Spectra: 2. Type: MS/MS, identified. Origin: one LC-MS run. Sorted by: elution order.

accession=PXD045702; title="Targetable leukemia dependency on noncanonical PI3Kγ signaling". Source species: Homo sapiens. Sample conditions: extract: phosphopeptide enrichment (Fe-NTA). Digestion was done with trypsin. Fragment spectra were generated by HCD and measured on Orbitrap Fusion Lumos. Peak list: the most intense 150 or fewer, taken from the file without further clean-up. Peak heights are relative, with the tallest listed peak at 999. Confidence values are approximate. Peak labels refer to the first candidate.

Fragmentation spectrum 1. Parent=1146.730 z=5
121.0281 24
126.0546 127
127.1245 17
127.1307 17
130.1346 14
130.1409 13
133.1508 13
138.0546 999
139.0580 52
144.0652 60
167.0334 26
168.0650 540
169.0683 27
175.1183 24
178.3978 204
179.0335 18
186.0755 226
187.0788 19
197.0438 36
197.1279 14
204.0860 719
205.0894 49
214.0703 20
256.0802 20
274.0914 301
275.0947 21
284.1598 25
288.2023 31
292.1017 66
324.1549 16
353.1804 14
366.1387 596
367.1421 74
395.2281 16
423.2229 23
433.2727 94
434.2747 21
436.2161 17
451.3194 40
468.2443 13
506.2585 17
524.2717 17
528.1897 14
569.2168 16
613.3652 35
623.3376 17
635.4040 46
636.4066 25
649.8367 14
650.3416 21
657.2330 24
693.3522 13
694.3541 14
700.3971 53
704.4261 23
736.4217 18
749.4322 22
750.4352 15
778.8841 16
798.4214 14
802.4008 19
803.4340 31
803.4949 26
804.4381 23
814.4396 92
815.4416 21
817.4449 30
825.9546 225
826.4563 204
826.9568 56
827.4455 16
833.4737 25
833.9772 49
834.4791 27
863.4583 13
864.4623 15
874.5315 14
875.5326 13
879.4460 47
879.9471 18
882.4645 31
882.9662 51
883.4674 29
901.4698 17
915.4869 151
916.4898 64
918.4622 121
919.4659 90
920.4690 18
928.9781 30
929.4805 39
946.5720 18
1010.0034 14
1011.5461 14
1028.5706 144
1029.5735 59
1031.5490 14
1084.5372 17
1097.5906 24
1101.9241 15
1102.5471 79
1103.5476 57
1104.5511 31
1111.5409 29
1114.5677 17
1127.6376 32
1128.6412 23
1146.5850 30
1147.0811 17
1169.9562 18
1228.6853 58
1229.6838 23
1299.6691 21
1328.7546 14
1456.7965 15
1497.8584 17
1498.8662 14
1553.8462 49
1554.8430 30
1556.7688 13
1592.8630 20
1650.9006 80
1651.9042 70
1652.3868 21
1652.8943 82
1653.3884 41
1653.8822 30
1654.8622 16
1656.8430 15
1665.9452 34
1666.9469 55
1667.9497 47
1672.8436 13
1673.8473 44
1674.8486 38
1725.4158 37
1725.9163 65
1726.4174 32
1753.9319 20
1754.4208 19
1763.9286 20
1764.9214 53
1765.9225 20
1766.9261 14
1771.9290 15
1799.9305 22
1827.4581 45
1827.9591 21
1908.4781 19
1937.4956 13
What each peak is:
ion	m/z
y1	175.12
y2	288.20
y5	613.37
y6	700.40
y7	814.44
y8	915.49
y9	1028.57
y10	1127.64
y11	1228.69
y13	1456.80
y14	1553.85
y15	1650.90
y15++	825.95
y9-NH3	1011.55
y15-NH3++	817.44
HexNAc fragment oxonium	138.05
HexNAc fragment oxonium	144.07
HexNAc-2H2O oxonium	168.07
HexNAc-H2O oxonium	186.08
HexNAc oxonium	204.09
NeuAc-H2O oxonium	274.09
NeuAc oxonium	292.10
HexHexNAc oxonium	366.14
Hex2HexNAc oxonium	528.19
HexHexNAcNeuAc oxonium	657.23
Y1+++	1101.92
Y1+Fuc++	1725.42
Y2++	1753.93
int. VP	197.13
int. SPV	284.16
int. PPE	324.15
int. VPPE	423.22
int. PPEVT	524.27
int. PPEVTV	623.34
reporter	127.12
reporter	127.13
reporter	130.13
reporter	130.14
reporter	133.15
HexNAc fragment oxonium isotope	139.06
HexNAc-2H2O oxonium isotope	169.07
HexNAc-H2O oxonium isotope	187.08
HexNAc oxonium isotope	205.09
NeuAc-H2O oxonium isotope	275.09
HexHexNAc oxonium isotope	367.14
y7 isotope	815.44
y15++ isotope	826.46
y15++ 2nd isotope	826.96
y8 isotope	916.49
y9 isotope	1029.57
y10 isotope	1128.64
y11 isotope	1229.68
y14 isotope	1554.84
y15 isotope	1651.90
y15 2nd isotope	1652.89
Y1+Fuc++ isotope	1725.92
Y1+Fuc++ 2nd isotope	1726.42
Y2++ isotope	1754.42
ID: (+304.21)-RSN(+2627.95)YTPITNVPPEVTVLTNSPVELR selected as M+1 - 90%

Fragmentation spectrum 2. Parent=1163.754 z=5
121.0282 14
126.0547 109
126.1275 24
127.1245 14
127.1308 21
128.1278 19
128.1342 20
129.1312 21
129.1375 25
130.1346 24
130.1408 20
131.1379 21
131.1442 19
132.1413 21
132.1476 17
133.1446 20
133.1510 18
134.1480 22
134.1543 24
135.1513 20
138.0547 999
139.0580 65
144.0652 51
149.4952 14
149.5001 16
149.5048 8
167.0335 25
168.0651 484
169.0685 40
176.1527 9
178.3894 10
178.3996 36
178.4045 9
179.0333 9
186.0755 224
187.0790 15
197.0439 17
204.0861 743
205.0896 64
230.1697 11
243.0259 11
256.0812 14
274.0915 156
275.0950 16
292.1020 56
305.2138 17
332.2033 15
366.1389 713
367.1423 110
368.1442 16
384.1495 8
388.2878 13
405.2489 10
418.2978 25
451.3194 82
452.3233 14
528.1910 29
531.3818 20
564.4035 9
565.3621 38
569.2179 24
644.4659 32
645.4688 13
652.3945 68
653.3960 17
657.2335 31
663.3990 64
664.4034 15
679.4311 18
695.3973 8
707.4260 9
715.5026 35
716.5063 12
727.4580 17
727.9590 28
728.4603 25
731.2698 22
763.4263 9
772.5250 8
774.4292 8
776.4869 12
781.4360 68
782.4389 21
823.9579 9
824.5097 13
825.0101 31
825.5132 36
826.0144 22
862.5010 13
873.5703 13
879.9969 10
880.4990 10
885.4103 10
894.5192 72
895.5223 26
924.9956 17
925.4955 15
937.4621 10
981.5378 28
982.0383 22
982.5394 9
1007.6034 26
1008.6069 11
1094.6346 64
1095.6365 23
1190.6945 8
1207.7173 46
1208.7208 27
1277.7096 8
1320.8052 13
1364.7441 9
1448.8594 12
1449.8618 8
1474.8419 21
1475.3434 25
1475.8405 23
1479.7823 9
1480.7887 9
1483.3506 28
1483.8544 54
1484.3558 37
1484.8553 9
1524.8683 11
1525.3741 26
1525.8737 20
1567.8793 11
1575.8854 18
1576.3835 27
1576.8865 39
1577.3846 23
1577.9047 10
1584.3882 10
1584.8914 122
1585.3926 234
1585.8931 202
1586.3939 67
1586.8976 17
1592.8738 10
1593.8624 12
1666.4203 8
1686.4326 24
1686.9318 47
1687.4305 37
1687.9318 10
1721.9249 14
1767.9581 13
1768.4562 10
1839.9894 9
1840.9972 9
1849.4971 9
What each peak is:
ion	m/z
y1	451.32
y2	565.36
y3	652.39
y4	781.44
y5	894.52
y6	1007.60
y7	1094.63
y8	1207.72
y9	1320.81
y10	1448.86
b1	418.30
b2	531.38
b3	644.47
b4	715.50
b6	873.57
y4-H2O	763.43
y15-NH3++	981.54
HexNAc fragment oxonium	138.05
HexNAc fragment oxonium	144.07
HexNAc-2H2O oxonium	168.07
HexNAc-H2O oxonium	186.08
HexNAc oxonium	204.09
NeuAc-H2O oxonium	274.09
NeuAc oxonium	292.10
HexHexNAc oxonium	366.14
Hex2HexNAc oxonium	528.19
HexHexNAcNeuAc oxonium	657.23
Y0++	1483.35
Y1++	1584.89
Y2++	1686.43
tag ion	305.21
reporter	126.13
reporter	127.12
reporter	127.13
reporter	128.13
reporter	128.13
reporter	129.13
reporter	129.14
reporter	130.13
reporter	130.14
reporter	131.14
reporter	131.14
reporter	132.14
reporter	132.15
reporter	133.14
reporter	133.15
reporter	134.15
reporter	134.15
reporter	135.15
HexNAc fragment oxonium isotope	139.06
HexNAc-2H2O oxonium isotope	169.07
HexNAc-H2O oxonium isotope	187.08
HexNAc oxonium isotope	205.09
NeuAc-H2O oxonium isotope	275.10
HexHexNAc oxonium isotope	367.14
HexHexNAc oxonium 2nd isotope	368.14
y1 isotope	452.32
b3 isotope	645.47
y3 isotope	653.40
b4 isotope	716.51
y4 isotope	782.44
y5 isotope	895.52
y15-NH3++ isotope	982.04
y15-NH3++ 2nd isotope	982.54
y6 isotope	1008.61
y7 isotope	1095.64
y8 isotope	1208.72
y10 isotope	1449.86
Y0++ isotope	1483.85
Y0++ 2nd isotope	1484.36
Y0++ 3rd isotope	1484.86
Y1++ isotope	1585.39
Y1++ 2nd isotope	1585.89
Y1++ 3rd isotope	1586.39
Y2++ isotope	1686.93
Y2++ 2nd isotope	1687.43
Y2++ 3rd isotope	1687.93
ID: (+304.21)-LLIAGTN(+2847.02)SSDLQQILSLLESNK(+304.21) selected as M+2 - 90%